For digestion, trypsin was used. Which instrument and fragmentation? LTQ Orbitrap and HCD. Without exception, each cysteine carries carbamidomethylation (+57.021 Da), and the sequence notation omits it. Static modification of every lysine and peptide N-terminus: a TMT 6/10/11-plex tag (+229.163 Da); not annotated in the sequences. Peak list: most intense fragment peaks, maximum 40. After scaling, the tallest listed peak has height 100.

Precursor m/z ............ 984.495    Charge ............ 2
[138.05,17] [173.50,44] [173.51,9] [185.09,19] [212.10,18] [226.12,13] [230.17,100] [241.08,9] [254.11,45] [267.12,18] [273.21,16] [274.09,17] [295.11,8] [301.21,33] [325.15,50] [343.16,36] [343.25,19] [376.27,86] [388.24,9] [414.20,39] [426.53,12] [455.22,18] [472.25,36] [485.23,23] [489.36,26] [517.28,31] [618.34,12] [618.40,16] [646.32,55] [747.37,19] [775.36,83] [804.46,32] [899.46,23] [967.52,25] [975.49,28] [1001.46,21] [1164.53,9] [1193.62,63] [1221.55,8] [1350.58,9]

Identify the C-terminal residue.
The residue is lysine (K).

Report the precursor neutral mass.
1966.975 Da; that is (m/z − 1.00728) times 2.

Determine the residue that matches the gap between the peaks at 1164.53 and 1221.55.
The match is glycine (G): gap 57.02, residue mass 57.02.

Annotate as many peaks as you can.
mz,ion
230.17,whole tag
273.21,a1+
301.21,b1+
376.27,y1+
388.24,b2+
489.36,y2+
517.28,b3+
618.40,y3+
646.32,b4+
747.37,a5+
775.36,b5+
804.46,y5+
967.52,y6+
975.49,parent-H2O++
1001.46,b7+
1164.53,b8+
1193.62,y8+
1221.55,b9+
1350.58,b10+

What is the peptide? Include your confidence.
ASEEEPEYGEEIK 0.99